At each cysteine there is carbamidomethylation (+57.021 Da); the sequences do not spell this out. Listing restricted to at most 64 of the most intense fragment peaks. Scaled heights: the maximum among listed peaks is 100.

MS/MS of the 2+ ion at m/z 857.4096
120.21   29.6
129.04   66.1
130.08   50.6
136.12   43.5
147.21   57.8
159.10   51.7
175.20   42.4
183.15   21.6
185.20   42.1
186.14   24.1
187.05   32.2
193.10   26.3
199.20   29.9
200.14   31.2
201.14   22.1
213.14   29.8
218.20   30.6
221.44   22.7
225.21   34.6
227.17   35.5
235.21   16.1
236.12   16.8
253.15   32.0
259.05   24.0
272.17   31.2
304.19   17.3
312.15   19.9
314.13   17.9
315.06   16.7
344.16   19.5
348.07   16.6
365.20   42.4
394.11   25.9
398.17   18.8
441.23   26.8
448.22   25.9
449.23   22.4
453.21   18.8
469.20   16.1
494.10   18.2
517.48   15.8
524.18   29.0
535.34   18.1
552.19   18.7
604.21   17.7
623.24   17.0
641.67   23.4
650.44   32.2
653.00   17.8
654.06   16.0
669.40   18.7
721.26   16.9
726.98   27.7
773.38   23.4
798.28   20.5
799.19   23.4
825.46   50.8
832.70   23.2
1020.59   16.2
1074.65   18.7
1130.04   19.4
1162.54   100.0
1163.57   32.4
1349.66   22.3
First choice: WLDHPEELAEEFAK
Probability correct: 99%
Modified residues: none | Elemental formula: C79H112N18O25 | Bond coverage: 8 of 13 | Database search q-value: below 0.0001 | Protein match: Catalase-peroxidase 1 (katG1, A0R609) | Position in protein: 404-417
Ion assignments:
120.21   29.6 immonium F
129.04   66.1 y1-H2O
130.08   50.6 ?
136.12   43.5 ?
147.21   57.8 y1
159.10   51.7 ?
175.20   42.4 ?
183.15   21.6 ?
185.20   42.1 ?
186.14   24.1 ?
187.05   32.2 ?
193.10   26.3 ?
199.20   29.9 ?
200.14   31.2 y2-H2O
201.14   22.1 ?
213.14   29.8 ?
218.20   30.6 y2
221.44   22.7 ?
225.21   34.6 ?
227.17   35.5 ?
235.21   16.1 ?
236.12   16.8 ?
253.15   32.0 ?
259.05   24.0 ?
272.17   31.2 a2
304.19   17.3 ?
312.15   19.9 ?
314.13   17.9 ?
315.06   16.7 ?
344.16   19.5 ?
348.07   16.6 ?
365.20   42.4 y3
394.11   25.9 ?
398.17   18.8 ?
441.23   26.8 ?
448.22   25.9 ?
449.23   22.4 ?
453.21   18.8 ?
469.20   16.1 ?
494.10   18.2 y4
517.48   15.8 ?
524.18   29.0 a4
535.34   18.1 ?
552.19   18.7 b4
604.21   17.7 ?
623.24   17.0 y5
641.67   23.4 ?
650.44   32.2 y11^2+
653.00   17.8 ?
654.06   16.0 ?
669.40   18.7 ?
721.26   16.9 ?
726.98   27.7 ?
773.38   23.4 ?
798.28   20.5 ?
799.19   23.4 ?
825.46   50.8 ?
832.70   23.2 ?
1020.59   16.2 b8
1074.65   18.7 ?
1130.04   19.4 ?
1162.54   100.0 y10
1163.57   32.4 y10 M+1
1349.66   22.3 b11

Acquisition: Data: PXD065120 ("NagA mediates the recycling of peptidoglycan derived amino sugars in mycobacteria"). Species: Mycolicibacterium smegmatis. Cleavage enzyme: trypsin. Note that the instrument was Orbitrap Fusion. Fragment tolerance: 0.5 m/z.